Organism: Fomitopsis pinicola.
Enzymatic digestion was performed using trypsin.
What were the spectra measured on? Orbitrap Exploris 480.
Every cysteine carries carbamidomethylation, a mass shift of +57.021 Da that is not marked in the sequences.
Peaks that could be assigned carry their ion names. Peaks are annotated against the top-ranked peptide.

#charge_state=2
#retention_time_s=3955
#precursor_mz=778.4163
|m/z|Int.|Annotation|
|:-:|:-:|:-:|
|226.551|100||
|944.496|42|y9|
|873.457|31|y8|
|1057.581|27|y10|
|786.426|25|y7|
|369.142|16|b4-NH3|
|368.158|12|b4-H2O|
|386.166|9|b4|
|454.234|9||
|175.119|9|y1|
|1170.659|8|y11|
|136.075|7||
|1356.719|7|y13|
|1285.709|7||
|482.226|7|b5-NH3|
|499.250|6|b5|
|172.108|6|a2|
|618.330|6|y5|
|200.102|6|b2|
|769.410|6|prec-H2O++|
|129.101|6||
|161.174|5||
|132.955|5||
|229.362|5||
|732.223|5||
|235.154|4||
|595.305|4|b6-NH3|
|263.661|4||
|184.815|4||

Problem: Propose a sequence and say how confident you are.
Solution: QAADILASPAAMQIR, 99%